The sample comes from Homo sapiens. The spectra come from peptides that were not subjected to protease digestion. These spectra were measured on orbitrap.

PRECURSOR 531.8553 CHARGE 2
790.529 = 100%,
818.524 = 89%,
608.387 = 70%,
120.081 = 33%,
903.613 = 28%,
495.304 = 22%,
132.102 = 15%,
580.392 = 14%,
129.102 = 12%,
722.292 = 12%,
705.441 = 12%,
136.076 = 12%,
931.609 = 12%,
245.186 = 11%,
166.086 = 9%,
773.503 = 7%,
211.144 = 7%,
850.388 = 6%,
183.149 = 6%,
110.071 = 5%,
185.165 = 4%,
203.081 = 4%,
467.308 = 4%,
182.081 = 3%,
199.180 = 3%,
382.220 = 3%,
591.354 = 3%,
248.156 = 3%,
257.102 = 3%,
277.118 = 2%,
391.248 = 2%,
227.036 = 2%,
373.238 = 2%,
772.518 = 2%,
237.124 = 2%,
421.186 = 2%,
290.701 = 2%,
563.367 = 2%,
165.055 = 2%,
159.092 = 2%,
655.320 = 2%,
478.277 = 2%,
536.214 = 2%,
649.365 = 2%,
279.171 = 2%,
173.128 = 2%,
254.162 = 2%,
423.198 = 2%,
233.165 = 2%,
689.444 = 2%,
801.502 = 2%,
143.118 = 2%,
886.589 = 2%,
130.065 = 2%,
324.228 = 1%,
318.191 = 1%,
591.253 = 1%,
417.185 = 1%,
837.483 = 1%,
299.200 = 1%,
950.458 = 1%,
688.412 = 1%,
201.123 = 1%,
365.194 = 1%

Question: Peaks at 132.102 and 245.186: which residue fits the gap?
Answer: Between the peaks lies a gap of 113.084, matching leucine or isoleucine (L/I), for which the residue mass is 113.084.

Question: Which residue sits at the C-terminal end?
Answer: Leucine or isoleucine [L/I].

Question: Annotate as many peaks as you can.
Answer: 132.102 is y1; 183.149 is int LP-CO; 211.144 is int LP; 245.186 is y2; 248.156 is b4++; 254.162 is b2; 324.228 is int LLP; 365.194 is b3-NH3; 382.220 is b3; 467.308 is a4; 478.277 is b4-NH3; 495.304 is b4; 580.392 is a5; 608.387 is b5; 688.412 is b6-NH3; 705.441 is b6; 790.529 is a7; 801.502 is b7-NH3; 818.524 is b7; 903.613 is a8; 931.609 is b8

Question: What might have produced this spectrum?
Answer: RPQLLPLLL - near certain

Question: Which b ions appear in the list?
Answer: b2, b3, b4, b5, b6, b7 and b8.